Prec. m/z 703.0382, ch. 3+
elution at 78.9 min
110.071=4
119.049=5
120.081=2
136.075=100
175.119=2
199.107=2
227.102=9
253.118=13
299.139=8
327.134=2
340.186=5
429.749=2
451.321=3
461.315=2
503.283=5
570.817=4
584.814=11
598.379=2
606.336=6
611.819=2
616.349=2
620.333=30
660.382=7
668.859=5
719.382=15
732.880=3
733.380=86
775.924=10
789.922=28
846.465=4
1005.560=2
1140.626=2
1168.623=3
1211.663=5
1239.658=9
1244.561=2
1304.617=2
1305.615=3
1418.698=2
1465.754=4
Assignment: (tmtpro)-RHPYFYAPELLYYA, almost certain, 99%
PTMs: a TMTpro tag on the N-terminus; Monoisotopic mass: 2106.0899 Da; Bonds covered: 11 of 13; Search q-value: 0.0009; Observed mass: 2106.093 Da; Cleavage: one end was not made by the enzyme; Residues whose order the peaks leave open: P3-Y4, Y13-A14
What each peak is: 136.075 -> Imm-Y, 733.380 -> b9^2, 620.333 -> b7^2, 789.922 -> b10^2, 253.118 -> y2, 584.814 -> b6^2, 227.102 -> internal PE, 1239.658 -> b7, 299.139 -> internal YY-CO, 668.859 -> b8^2, 1211.663 -> a7, 340.186 -> internal PEL, 503.283 -> b5^2, 846.465 -> b11^2, 1465.754 -> b9, 110.071 -> Imm-H, 1168.623 -> b6, 120.081 -> Imm-F, 199.107 -> internal PE-CO, 1140.626 -> a6, 429.749 -> b4^2, 327.134 -> internal YY, 1005.560 -> b5, 598.379 -> b2, 611.819 -> b7-NH3^2, 461.315 -> b1

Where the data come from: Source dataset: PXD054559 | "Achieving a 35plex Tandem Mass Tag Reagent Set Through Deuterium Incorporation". The sample derives from Homo sapiens. Conditions of this sample: material: cells. enzyme=trypsin. The peptide ions were fragmented by HCD.